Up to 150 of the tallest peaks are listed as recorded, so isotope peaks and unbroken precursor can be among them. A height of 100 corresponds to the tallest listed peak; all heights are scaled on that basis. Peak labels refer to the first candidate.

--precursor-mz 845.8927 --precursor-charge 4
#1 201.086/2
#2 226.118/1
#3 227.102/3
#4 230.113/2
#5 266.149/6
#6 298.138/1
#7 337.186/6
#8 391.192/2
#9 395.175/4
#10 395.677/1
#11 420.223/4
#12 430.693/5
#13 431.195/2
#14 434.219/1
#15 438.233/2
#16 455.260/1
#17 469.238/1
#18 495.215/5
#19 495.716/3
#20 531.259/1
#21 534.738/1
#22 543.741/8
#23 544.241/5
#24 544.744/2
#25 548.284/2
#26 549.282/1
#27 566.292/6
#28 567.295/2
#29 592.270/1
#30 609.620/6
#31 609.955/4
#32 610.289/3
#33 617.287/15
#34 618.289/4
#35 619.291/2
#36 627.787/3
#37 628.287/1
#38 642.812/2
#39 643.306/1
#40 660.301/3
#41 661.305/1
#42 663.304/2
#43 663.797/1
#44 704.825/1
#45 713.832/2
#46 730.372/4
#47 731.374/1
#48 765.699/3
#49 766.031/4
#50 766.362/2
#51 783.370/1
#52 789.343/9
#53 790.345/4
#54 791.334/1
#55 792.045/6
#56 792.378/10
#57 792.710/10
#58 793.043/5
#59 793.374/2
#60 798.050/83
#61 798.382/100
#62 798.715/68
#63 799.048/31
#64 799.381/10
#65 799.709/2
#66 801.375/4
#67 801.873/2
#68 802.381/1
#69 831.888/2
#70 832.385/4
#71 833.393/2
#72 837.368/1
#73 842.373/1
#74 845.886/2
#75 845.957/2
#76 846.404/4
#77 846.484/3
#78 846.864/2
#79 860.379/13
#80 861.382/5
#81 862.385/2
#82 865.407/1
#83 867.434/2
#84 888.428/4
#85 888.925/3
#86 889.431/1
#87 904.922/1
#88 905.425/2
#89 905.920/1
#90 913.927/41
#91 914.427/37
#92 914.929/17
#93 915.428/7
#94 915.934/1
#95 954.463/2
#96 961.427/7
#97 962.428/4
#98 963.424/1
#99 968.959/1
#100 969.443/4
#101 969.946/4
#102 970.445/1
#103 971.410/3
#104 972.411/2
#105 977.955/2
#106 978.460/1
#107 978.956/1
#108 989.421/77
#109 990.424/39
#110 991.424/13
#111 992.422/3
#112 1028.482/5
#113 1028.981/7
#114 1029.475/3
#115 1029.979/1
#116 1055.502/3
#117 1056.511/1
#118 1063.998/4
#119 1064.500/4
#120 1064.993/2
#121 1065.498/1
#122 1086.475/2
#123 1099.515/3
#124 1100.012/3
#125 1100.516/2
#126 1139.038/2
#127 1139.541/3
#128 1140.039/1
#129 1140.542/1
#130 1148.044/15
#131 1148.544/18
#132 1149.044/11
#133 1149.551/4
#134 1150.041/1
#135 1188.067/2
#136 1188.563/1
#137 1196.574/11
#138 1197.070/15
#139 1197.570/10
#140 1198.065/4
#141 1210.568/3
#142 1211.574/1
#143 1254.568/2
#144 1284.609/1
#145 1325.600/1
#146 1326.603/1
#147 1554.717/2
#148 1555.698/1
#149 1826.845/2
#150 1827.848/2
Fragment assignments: y3+ = 391.192 | y5+ = 617.287 | y6+ = 730.372 | y7+ = 867.434 | y7++ = 434.219 | y8+ = 954.463 | y9+ = 1055.502 | y11+ = 1284.609 | y11++ = 642.812 | y14++ = 801.375 | y15++ = 865.407 | y16+ = 1826.845 | y16++ = 913.927 | y16+++ = 609.620 | y17++ = 977.955 | y18++ = 1028.482 | y19++ = 1063.998 | y20++ = 1099.515 | y21++ = 1148.044 | y21+++ = 765.699 | y22++ = 1196.574 | y22+++ = 798.050 | y16-H2O++ = 904.922 | y17-H2O++ = 968.959 | y17-NH3++ = 969.443 | y21-H2O++ = 1139.038 | y21-NH3++ = 1139.541 | y22-NH3++ = 1188.067 | precursor++++ = 845.886 | int(EA) = 201.086 | int(QP) = 226.118 | int(EP) = 227.102 | int(TQ) = 230.113 | int(PPA) = 266.149 | int(AEP) = 298.138 | int(PPAA) = 337.186 | int(PPAAT) = 438.233 | int(PAATQ) = 469.238 | int(PPAATQ) = 566.292 | int(PPAATQ) iso1 = 567.295 | y16+++ iso1 = 609.955 | y16+++ iso2 = 610.289 | y5+ iso1 = 618.289 | y5+ iso2 = 619.291 | y6+ iso1 = 731.374 | y21+++ iso1 = 766.031 | y21+++ iso2 = 766.362 | y22+++ iso1 = 798.382 | y22+++ iso2 = 798.715 | y22+++ iso3 = 799.048 | y14++ iso1 = 801.873 | y14++ iso2 = 802.381 | y16-H2O++ iso1 = 905.425 | y16-H2O++ iso2 = 905.920 | y16++ iso1 = 914.427 | y16++ iso2 = 914.929 | y16++ iso3 = 915.428 | y17-NH3++ iso1 = 969.946 | y17-NH3++ iso2 = 970.445 | y17++ iso1 = 978.460 | y17++ iso2 = 978.956 | y18++ iso1 = 1028.981 | y18++ iso2 = 1029.475 | y18++ iso3 = 1029.979 | y9+ iso1 = 1056.511 | y19++ iso1 = 1064.500 | y19++ iso2 = 1064.993 | y19++ iso3 = 1065.498 | y20++ iso1 = 1100.012 | y20++ iso2 = 1100.516 | y21-NH3++ iso1 = 1140.039 | y21-NH3++ iso2 = 1140.542 | y21++ iso1 = 1148.544 | y21++ iso2 = 1149.044 | y21++ iso3 = 1149.551 | y22-NH3++ iso1 = 1188.563 | y22++ iso1 = 1197.070 | y22++ iso2 = 1197.570 | y22++ iso3 = 1198.065 | y16+ iso1 = 1827.848
What it could be:
#1 [Acetyl]-KC[Carbamidomethyl]EAEEAEPPAATQPQTSETQTSHLPESER, probable
Chemical formula: C138H218N40O57S; Error: +9.1 ppm; Share of listed intensity explained: 66%; Cleavages seen: 16 of 29; Protein: Apoptotic chromatin condensation inducer in the nucleus (ACIN1, Q9UKV3); Species: Homo sapiens; Precursor neutral mass: 3379.542 Da

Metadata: The sample comes from Homo sapiens. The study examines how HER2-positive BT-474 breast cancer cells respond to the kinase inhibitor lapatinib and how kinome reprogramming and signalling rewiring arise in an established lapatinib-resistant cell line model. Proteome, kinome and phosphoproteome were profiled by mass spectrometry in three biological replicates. Recorded for this sample: strain: BT-474; material: cultured breast cancer cells; extract: full proteome, hydrophilic strong anion exchange fractionation; fraction: 18. Digestion of the proteins employed trypsin. Frag. method: HCD.